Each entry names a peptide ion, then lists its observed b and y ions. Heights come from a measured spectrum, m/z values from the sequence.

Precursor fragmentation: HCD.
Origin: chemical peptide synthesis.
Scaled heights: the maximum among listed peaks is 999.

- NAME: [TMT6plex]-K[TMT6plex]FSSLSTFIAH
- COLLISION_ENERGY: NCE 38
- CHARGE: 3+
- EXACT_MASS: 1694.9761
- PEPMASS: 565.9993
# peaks
156.0768:999 "y1+"
227.1139:280 "y2+"
294.2177:30 "b1++"
340.1979:20 "y3+"
367.7519:20 "b2++"
411.2679:40 "b3++"
454.7839:150 "b4++"
511.3260:200 "b5++"
554.8420:450 "b6++"
587.4281:20 "b1+"
605.3658:639 "b7++"
678.9000:200 "b8++"
735.4421:30 "b9++"
770.9606:10 "b10++"
908.5605:20 "b4+"
1021.6447:20 "b5+"
1108.6766:30 "b6+"
1209.7244:30 "b7+"
1356.7927:20 "b8+"
$$$$

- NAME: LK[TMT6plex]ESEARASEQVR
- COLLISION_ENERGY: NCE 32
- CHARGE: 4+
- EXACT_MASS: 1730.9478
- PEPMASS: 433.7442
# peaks
175.1190:230 "y1+"
236.1783:30 "b2++"
274.1874:50 "y2+"
402.2459:110 "y3+"
423.2330:60 "y7++"
458.7516:779 "y8++"
471.3492:480 "b2+"
523.2729:430 "y9++"
531.2885:80 "y4+"
540.2952:999 "y12+++"
566.7889:819 "y10++"
600.3918:50 "b3+"
618.3206:110 "y5+"
631.3102:959 "y11++"
689.3577:150 "y6+"
$$$$

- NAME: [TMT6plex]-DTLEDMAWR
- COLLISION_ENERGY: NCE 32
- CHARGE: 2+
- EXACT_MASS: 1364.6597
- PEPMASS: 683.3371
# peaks
175.1190:420 "y1+"
345.1971:260 "b1+"
361.1983:50 "y2+"
432.2354:40 "y3+"
446.2448:110 "b2+"
559.3289:110 "b3+"
563.2759:929 "y4+"
678.3028:140 "y5+"
688.3715:170 "b4+"
803.3984:999 "b5+"
807.3454:60 "y6+"
920.4294:70 "y7+"
934.4389:240 "b6+"
1005.4760:430 "b7+"
1021.4772:220 "y8+"
1191.5553:80 "b8+"
$$$$

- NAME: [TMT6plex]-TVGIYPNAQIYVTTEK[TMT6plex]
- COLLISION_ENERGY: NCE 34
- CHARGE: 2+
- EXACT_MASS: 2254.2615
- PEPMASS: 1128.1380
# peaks
331.2179:300 "b1+"
376.2757:325 "y1+"
430.2863:325 "b2+"
487.3078:475 "b3+"
505.3183:125 "y2+"
600.3918:899 "b4+"
606.3660:225 "y3+"
707.4137:450 "y4+"
746.9141:50 "y11++"
763.4551:999 "b5+"
806.4821:200 "y5+"
828.4457:50 "y12++"
969.5454:350 "y6+"
974.5508:100 "b7+"
1045.5880:125 "b8+"
1082.6295:150 "y7+"
1173.6465:150 "b9+"
1210.6881:100 "y8+"
1281.7252:75 "y9+"
1286.7306:125 "b10+"
1395.7681:25 "y10+"
1449.7939:75 "b11+"
1492.8209:524 "y11+"
1548.8623:50 "b12+"
1655.8842:125 "y12+"
1825.9897:25 "y14+"
$$$$

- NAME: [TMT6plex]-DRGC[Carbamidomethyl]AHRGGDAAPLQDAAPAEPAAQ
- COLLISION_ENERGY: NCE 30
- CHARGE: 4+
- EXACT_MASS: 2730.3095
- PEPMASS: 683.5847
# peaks
147.0764:410 "y1+"
218.1135:350 "y2+"
289.1506:30 "y3+"
386.2034:589 "y4+"
395.1974:60 "b5++"
437.8773:20 "b10+++"
485.2354:50 "b12+++"
515.2460:20 "y5+"
517.5863:60 "b13+++"
555.2810:90 "b14+++"
597.9672:160 "b15+++"
636.3095:999 "b16+++"
656.3123:150 "b10++"
659.9885:739 "b17+++"
683.3359:180 "y7+"
683.6676:649 "b18+++"
691.8309:20 "b11++"
716.0185:30 "b19+++"
727.3494:120 "b12++"
739.6975:90 "b20+++"
782.7117:200 "b21+++"
815.0627:20 "b22+++"
832.4178:70 "b14++"
838.7417:30 "b23+++"
896.4471:30 "b15++"
953.9606:110 "b16++"
989.4792:90 "b17++"
1024.9977:410 "b18++"
1109.0427:20 "b20++"
1173.5640:70 "b21++"
$$$$

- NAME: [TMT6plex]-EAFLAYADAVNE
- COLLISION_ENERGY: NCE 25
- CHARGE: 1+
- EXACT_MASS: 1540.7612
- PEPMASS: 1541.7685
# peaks
359.2128:200 "b1+"
430.2499:170 "b2+"
577.3184:370 "b3+"
690.4024:659 "b4+"
761.4395:999 "b5+"
781.3363:40 "y7+"
852.3734:30 "y8+"
924.5028:579 "b6+"
995.5400:410 "b7+"
1110.5669:639 "b8+"
1181.6040:400 "b9+"
1280.6724:330 "b10+"
1394.7153:40 "b11+"
$$$$

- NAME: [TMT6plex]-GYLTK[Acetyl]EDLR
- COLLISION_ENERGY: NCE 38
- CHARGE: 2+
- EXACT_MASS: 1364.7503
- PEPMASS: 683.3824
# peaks
175.1190:190 "y1+"
287.1917:70 "b1+"
288.2030:999 "y2+"
403.2299:30 "y3+"
450.2550:70 "b2+"
563.3391:50 "b3+"
664.3867:40 "b4+"
803.4258:10 "y6+"
834.4922:20 "b5+"
963.5349:20 "b6+"
1078.5618:110 "b7+"
1079.5731:90 "y8+"
1191.6459:10 "b8+"
$$$$

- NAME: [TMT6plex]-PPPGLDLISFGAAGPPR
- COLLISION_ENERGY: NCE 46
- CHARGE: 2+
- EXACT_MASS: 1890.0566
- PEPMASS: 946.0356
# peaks
175.1190:584 "y1+"
272.1717:170 "y2+"
327.2230:377 "b1+"
369.2245:641 "y3+"
424.2757:75 "b2+"
426.2459:603 "y4+"
497.2831:452 "y5+"
568.3202:189 "y6+"
578.3500:189 "b4+"
625.3416:302 "y7+"
691.4340:113 "b5+"
772.4100:207 "y8+"
806.4610:923 "b6+"
859.4421:339 "y9+"
919.5450:358 "b7+"
972.5261:189 "y10+"
1032.6292:57 "b8+"
1085.6102:999 "y11+"
1200.6372:132 "y12+"
1370.7427:57 "y14+"
1467.7954:207 "y15+"
1564.8481:132 "y16+"
$$$$

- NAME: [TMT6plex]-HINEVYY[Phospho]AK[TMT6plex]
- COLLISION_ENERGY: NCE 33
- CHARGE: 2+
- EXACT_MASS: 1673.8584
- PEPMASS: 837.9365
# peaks
367.2291:999 "b1+"
376.2757:410 "y1+"
447.3128:250 "y2+"
480.3132:500 "b2+"
594.3561:210 "b3+"
690.3425:210 "y3+"
723.3987:390 "b4+"
822.4671:280 "b5+"
853.4058:380 "y4+"
952.4742:240 "y5+"
985.5305:120 "b6+"
1081.5168:80 "y6+"
1195.5598:310 "y7+"
1299.5972:70 "b8+"
1308.6438:190 "y8+"
$$$$

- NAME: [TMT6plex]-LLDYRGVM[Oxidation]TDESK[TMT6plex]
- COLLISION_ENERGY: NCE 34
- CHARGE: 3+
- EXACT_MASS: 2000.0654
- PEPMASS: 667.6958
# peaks
343.2543:230 "b1+"
376.2757:220 "y1+"
445.7685:50 "b5++"
456.3383:120 "b2+"
463.3078:230 "y2+"
474.2792:40 "b6++"
523.8134:20 "b7++"
571.3653:999 "b3+"
592.3503:320 "y3+"
597.3311:10 "b8++"
705.3685:40 "b10++"
707.3773:280 "y4+"
715.8610:130 "y10++"
734.4286:80 "b4+"
808.4250:140 "y5+"
1625.8042:70 "b12+"
$$$$

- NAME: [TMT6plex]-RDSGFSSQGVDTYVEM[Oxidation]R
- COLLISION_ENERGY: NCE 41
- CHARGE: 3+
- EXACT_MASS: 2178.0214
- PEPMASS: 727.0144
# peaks
175.1190:564 "y1+"
193.6393:82 "b1++"
251.1528:294 "b2++"
294.6688:71 "b3++"
322.1544:153 "y2+"
323.1795:141 "b4++"
386.2713:129 "b1+"
396.7137:141 "b5++"
440.2297:376 "b6++"
451.1969:82 "y3+"
483.7458:329 "b7++"
501.2982:153 "b2+"
547.7750:635 "b8++"
550.2654:153 "y4+"
576.2858:940 "b9++"
607.2795:47 "y10++"
625.8200:129 "b10++"
645.3517:94 "b4+"
683.3334:999 "b11++"
713.3287:82 "y5+"
733.8573:282 "b12++"
792.4202:188 "b5+"
814.3763:82 "y6+"
815.3890:165 "b13++"
864.9232:47 "b14++"
879.4522:94 "b6+"
929.4033:94 "y7+"
966.4843:176 "b7+"
1094.5428:82 "b8+"
1151.5642:129 "b9+"
1365.6597:59 "b11+"
$$$$

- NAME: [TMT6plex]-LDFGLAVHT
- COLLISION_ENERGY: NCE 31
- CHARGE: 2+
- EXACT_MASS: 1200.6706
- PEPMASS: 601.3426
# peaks
257.1244:370 "y2+"
343.2543:30 "b1+"
356.1928:30 "y3+"
427.2299:20 "y4+"
458.2812:100 "b2+"
541.8134:130 "b8++"
605.3496:30 "b3+"
662.3711:150 "b4+"
744.4039:20 "y7+"
775.4551:330 "b5+"
846.4922:999 "b6+"
945.5607:889 "b7+"
$$$$

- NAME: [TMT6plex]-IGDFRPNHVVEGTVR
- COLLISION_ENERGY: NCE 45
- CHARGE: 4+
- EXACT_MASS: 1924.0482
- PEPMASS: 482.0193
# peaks
175.1190:310 "y1+"
274.1874:50 "y2+"
343.2543:110 "b1+"
375.2350:20 "y3+"
400.2757:70 "b2+"
409.7397:80 "b5++"
432.2565:260 "y4+"
458.2661:30 "b6++"
515.3027:999 "b3+"
561.2991:310 "y5+"
583.8170:70 "b8++"
584.3195:50 "b14+++"
660.3675:270 "y6+"
662.3711:60 "b4+"
759.4359:40 "y7+"
818.4722:10 "b5+"
1029.5679:40 "b7+"
$$$$

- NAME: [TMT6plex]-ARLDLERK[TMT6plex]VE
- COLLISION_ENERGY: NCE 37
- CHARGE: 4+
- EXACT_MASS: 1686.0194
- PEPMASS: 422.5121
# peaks
148.0604:150 "y1+"
229.1579:210 "b2++"
247.1288:40 "y2+"
301.2073:140 "b1+"
343.2133:999 "b4++"
361.8873:120 "b7+++"
380.7476:140 "y4++"
399.7554:140 "b5++"
445.2689:120 "y5++"
462.9471:40 "y9+++"
464.2767:260 "b6++"
501.8109:689 "y6++"
542.3273:150 "b7++"
559.3243:460 "y7++"
604.3867:180 "y3+"
615.8664:190 "y8++"
685.4194:90 "b4+"
1083.6472:30 "b7+"
$$$$